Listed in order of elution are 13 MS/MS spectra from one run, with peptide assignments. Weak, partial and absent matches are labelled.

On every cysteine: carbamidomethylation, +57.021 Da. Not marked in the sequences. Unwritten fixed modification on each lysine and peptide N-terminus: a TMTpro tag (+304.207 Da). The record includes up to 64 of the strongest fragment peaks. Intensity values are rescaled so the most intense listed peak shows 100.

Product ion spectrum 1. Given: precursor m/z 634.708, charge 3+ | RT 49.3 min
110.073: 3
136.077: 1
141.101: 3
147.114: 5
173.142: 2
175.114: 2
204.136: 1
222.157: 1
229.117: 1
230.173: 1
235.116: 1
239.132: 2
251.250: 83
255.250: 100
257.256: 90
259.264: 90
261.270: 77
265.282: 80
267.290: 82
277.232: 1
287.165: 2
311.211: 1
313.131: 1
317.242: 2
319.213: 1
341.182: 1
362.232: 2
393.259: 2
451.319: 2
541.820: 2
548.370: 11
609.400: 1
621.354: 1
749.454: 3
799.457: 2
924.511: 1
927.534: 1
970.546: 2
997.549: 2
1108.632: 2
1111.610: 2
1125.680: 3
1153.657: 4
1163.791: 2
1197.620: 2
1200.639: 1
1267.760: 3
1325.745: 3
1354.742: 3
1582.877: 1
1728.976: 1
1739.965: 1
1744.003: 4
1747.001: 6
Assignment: KSEEASNPK - 0.90
Calculated mass: 1901.1040 Da; Cleavages seen: 4 of 8; Stretches of unproven order: K1-E4, S6-N7
Fragment ions:
ion	m/z
y1	451.319
y2	548.370
y4	749.454
b4(2+)	541.820
b5	1153.657
b7	1354.742
a5	1125.680

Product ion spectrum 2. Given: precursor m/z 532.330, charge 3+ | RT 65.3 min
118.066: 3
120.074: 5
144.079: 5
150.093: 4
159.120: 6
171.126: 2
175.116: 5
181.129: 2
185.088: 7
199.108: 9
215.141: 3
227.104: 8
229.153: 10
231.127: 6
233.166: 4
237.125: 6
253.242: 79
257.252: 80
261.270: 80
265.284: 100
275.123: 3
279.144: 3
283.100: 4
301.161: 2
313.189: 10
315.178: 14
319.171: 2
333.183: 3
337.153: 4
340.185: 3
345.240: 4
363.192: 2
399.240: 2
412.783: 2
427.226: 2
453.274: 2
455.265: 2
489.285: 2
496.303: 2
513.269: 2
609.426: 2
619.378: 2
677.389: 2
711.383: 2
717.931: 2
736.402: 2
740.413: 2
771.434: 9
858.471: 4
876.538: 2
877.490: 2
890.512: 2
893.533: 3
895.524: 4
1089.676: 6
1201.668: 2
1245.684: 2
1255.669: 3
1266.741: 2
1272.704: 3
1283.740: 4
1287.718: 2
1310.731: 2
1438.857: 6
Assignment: KSPEIISGR - 0.90
Calculated mass: 1593.9699 Da; Cleavages seen: 4 of 8; Stretches of unproven order: P3-I6, S7-G8
Fragment ions:
ion	m/z
y1	175.116
y3	319.171
y7	771.434
y8	858.471
b2(2+)	412.783
y3-H2O	301.161

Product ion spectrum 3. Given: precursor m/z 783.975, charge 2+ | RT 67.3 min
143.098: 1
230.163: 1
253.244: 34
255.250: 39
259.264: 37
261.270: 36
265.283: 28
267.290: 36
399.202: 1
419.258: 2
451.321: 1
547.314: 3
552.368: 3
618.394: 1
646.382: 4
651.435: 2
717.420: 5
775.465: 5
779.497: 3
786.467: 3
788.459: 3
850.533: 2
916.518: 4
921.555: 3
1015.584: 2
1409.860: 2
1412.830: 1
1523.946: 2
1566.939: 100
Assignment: NQVAAQVTK - 0.90
Calculated mass: 1565.9386 Da; Cleavages seen: 8 of 8; Protein match: Methionine--tRNA ligase, cytoplasmic (Mars1, G3HW44); Stretches of unproven order: none
Fragment ions:
ion	m/z
y1	451.321
y2	552.368
y3	651.435
y4	779.497
y5	850.533
b1	419.258
b2	547.314
b3	646.382
b4	717.420
b5	788.459
b6	916.518
b7	1015.584
a3	618.394
p-NH3(2+)	775.465
p	1566.939

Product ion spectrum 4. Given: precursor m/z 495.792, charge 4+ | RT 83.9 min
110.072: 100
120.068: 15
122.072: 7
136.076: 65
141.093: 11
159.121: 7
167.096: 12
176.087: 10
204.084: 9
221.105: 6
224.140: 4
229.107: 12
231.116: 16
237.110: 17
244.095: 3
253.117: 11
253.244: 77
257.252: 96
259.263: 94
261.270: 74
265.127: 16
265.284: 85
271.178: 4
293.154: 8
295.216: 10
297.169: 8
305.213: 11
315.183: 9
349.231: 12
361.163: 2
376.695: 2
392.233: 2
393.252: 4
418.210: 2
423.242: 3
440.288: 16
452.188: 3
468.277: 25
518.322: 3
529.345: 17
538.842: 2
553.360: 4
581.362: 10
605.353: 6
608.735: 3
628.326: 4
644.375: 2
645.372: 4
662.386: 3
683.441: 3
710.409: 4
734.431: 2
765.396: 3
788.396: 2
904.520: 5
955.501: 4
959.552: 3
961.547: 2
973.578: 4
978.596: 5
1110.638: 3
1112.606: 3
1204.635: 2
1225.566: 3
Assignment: YLEHGKDQLLR - 0.99
Calculated mass: 1979.1449 Da; Cleavages seen: 6 of 10; Stretches of unproven order: H4-G5, Q8-R11
Fragment ions:
ion	m/z
y4	529.345
y5	644.375
y6(2+)	538.842
b1	468.277
b2	581.362
b3	710.409
y2-NH3	271.178
a1	440.288
a2	553.360
imm(H)	110.072
imm(Y)	136.076
whole tag	305.213

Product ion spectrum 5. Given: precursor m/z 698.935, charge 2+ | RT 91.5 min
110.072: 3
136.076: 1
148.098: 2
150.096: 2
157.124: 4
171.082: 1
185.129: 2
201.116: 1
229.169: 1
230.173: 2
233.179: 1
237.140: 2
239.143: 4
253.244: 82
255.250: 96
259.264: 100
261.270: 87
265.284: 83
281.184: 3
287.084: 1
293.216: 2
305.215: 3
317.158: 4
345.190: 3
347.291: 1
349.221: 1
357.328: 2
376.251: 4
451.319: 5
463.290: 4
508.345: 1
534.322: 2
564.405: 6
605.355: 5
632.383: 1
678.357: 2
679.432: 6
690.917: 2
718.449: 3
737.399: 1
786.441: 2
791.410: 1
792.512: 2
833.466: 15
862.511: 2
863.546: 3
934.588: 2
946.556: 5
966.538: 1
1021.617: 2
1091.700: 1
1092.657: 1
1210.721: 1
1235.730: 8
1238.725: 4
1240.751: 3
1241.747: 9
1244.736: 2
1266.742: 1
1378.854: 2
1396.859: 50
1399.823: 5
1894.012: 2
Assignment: ASAALDIK - 0.90
Calculated mass: 1395.8583 Da; Cleavages seen: 7 of 7; Stretches of unproven order: none
Fragment ions:
ion	m/z
y1	451.319
y2	564.405
y3	679.432
y4	792.512
y5	863.546
y6	934.588
y7	1021.617
b1	376.251
b2	463.290
b3	534.322
b4	605.355
b5	718.449
b6	833.466
b7	946.556
p	1396.859
whole tag	305.215

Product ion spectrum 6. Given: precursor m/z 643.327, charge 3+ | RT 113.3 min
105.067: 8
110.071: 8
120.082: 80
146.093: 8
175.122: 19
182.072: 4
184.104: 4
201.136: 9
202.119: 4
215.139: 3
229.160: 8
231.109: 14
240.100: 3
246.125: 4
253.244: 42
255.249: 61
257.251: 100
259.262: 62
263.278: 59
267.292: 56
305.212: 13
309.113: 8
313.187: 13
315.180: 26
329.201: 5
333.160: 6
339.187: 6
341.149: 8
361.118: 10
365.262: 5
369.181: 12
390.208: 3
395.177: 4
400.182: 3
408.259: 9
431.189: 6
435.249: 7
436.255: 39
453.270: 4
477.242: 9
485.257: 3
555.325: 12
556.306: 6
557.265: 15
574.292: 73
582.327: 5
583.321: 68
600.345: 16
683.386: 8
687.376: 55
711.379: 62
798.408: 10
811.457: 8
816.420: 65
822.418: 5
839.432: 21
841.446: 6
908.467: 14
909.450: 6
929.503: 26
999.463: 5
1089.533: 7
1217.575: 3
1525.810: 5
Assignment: MFQQCLELPSQSR - 0.99
Calculated mass: 1926.9616 Da; Cleavages seen: 10 of 12; Stretches of unproven order: Q11-R13
Fragment ions:
ion	m/z
y3	390.208
y4	477.242
y5	574.292
y6	687.376
y7	816.420
y8	929.503
y9	1089.533
y10	1217.575
b1	436.255
b2	583.321
b3	711.379
b4	839.432
b5	999.463
y5-NH3	557.265
y7-H2O	798.408
b4-NH3	822.418
a1	408.259
a2	555.325
a3	683.386
int(PSQS)	400.182
int(LELP)	453.270
imm(F)	120.082
whole tag	305.212

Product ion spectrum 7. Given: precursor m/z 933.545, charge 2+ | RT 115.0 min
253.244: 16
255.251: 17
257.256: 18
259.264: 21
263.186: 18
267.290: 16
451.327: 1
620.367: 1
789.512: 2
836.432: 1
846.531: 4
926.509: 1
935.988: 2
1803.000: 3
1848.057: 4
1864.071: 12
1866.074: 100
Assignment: LSDTDLAGPLQK - 0.90
Calculated mass: 1865.0755 Da; Cleavages seen: 5 of 11; Protein match: Condensin complex subunit 1 (Ncapd2, A0A9J7GFE8); Stretches of unproven order: L1-D3, T4-D5, L6-A7, P9-Q11
Fragment ions:
ion	m/z
y1	451.327
y4	789.512
y5	846.531
b3	620.367
b5	836.432
p	1866.074

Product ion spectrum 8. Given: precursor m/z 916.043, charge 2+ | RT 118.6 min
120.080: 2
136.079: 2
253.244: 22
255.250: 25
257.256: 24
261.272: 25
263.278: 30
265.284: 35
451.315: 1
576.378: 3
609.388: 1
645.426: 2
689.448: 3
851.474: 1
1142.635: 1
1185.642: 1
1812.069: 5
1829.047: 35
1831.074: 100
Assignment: TGIIYQIEGTK - 0.90
Calculated mass: 1830.0748 Da; Cleavages seen: 4 of 10; Protein match: Calcium activated nucleotidase 1 (Cant1, A0A8C2MGA9); Stretches of unproven order: T1-I3, Y5-E8, G9-T10
Fragment ions:
ion	m/z
y1	451.315
y3	609.388
y7	1142.635
b3	576.378
b4	689.448
p	1831.074

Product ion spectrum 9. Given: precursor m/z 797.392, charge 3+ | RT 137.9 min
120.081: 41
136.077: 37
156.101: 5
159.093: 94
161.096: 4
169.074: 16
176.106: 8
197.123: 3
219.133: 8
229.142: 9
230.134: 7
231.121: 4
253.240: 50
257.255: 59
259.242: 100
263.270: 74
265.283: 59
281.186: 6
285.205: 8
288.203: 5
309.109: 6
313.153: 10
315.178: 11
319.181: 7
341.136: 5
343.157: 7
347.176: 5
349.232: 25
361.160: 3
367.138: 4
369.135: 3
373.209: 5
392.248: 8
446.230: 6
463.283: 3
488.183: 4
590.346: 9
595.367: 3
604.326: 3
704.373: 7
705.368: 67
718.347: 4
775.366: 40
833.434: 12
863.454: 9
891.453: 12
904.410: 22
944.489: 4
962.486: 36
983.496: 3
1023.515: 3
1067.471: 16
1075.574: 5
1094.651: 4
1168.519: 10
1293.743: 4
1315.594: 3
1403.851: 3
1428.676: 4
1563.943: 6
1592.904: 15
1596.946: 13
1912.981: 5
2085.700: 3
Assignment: SPTDWALFTYEGNSNDIR - 0.99
Calculated mass: 2389.1511 Da; Cleavages seen: 12 of 17; Stretches of unproven order: P2-T3, N13-D16, I17-R18
Fragment ions:
ion	m/z
y2	288.203
y6	718.347
y7	775.366
y8	904.410
y9	1067.471
y10	1168.519
y11	1315.594
y12	1428.676
b1	392.248
b3	590.346
b4	705.368
b5	891.453
b6	962.486
b7	1075.574
b6-H2O	944.489
a5	863.454
imm(F)	120.081
imm(Y)	136.077
imm(W)	159.093

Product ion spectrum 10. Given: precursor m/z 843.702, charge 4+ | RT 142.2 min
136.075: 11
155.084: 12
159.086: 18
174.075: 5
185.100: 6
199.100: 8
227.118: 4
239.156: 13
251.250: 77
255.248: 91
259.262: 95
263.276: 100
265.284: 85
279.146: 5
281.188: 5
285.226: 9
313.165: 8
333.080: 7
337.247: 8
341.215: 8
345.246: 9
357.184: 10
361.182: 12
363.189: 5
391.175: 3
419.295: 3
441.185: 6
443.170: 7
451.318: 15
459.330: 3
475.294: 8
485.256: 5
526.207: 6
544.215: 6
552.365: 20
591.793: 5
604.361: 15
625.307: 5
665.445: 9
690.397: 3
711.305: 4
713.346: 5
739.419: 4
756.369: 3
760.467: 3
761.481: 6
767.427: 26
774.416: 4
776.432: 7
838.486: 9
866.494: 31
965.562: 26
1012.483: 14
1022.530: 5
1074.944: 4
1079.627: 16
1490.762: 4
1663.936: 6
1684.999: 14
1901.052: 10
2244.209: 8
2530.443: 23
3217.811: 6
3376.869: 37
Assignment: LADYVVPGCQTVLSPTASEPDTTLTK - 0.90
Calculated mass: 3370.7827 Da; Cleavages seen: 8 of 25; Stretches of unproven order: L1-D3, P7-E19, P20-T23
Fragment ions:
ion	m/z
y1	451.318
y2	552.365
y3	665.445
y7	1079.627
b3	604.361
b4	767.427
b5	866.494
b6	965.562
y12-NH3(2+)	774.416
b11-H2O	1490.762
imm(Y)	136.075

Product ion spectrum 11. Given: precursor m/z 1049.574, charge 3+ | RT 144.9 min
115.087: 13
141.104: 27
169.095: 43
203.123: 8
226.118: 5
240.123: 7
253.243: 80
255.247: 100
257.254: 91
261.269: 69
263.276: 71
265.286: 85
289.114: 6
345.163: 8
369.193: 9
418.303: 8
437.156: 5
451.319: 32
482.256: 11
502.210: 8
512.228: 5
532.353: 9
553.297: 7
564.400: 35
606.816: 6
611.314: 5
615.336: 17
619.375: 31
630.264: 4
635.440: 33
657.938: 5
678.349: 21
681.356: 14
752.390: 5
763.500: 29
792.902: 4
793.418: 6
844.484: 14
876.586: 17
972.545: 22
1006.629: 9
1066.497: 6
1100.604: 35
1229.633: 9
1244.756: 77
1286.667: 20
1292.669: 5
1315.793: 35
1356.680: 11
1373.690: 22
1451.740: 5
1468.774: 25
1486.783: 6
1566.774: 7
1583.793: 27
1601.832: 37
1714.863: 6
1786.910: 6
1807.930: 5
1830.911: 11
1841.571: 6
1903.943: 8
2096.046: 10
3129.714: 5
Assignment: LNSPQQQEGSLDMVAPAAELQAIK - 0.99
Calculated mass: 3145.6938 Da; Cleavages seen: 16 of 23; Stretches of unproven order: N2-S3, P4-Q5, D12-V14, P16-E19
Fragment ions:
ion	m/z
y1	451.319
y2	564.400
y3	635.440
y4	763.500
y5	876.586
y9	1244.756
y10	1315.793
b1	418.303
b3	619.375
b5	844.484
b6	972.545
b7	1100.604
b8	1229.633
b9	1286.667
b10	1373.690
b11	1486.783
b10-NH3	1356.680
b11-H2O	1468.774
b12-H2O	1583.793

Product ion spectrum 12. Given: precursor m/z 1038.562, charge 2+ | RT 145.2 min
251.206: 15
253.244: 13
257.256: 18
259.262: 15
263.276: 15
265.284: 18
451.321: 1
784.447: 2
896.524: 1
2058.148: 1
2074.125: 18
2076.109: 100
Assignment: GGMADCVLALGFEK - 0.60
Fragment ions:
ion	m/z
y1	451.321
y4	784.447
p	2076.109

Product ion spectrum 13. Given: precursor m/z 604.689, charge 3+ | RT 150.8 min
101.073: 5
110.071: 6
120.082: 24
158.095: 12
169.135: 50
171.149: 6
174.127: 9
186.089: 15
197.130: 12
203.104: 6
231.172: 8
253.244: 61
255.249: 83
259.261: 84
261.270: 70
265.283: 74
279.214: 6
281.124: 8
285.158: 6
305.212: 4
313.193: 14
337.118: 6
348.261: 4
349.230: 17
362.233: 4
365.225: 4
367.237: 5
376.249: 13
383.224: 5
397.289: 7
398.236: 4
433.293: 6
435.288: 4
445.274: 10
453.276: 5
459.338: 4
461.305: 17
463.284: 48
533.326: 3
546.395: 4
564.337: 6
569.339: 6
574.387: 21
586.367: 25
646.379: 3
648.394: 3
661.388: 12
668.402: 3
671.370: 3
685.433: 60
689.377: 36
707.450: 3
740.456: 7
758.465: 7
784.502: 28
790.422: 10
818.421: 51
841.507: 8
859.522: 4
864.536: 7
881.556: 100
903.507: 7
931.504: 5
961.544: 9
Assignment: ASPEELPVVGQLLR - 0.99
Calculated mass: 1811.0477 Da; Cleavages seen: 8 of 13; Stretches of unproven order: P3-E4, G10-R14
Fragment ions:
ion	m/z
y5	586.367
y6	685.433
y7	784.502
y8	881.556
b1	376.249
b2	463.284
b4	689.377
b5	818.421
b6	931.504
y5-NH3	569.339
y6-NH3	668.402
y8-NH3	864.536
b2-H2O	445.274
b4-H2O	671.370
a2	435.288
a5	790.422
a6	903.507
int(VGQL)	398.236
whole tag	305.212

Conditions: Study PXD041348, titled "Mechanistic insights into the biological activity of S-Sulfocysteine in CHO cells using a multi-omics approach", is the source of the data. The sample under study is from Cricetulus griseus. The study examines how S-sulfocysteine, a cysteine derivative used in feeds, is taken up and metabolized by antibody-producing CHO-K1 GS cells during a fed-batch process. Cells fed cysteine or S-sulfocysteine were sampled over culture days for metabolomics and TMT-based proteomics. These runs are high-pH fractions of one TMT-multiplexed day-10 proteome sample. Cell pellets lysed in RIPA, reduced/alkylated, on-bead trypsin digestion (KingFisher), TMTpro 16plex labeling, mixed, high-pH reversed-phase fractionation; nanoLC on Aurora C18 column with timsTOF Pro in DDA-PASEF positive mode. Conditions of this sample: run type: fraction series; strain: CHO-K1 GS; material: cells; extract: tryptic peptides, high pH reversed-phase fraction; fraction: fraction 3. Protein digestion was performed with trypsin. Spectra were acquired on timsTOF Pro.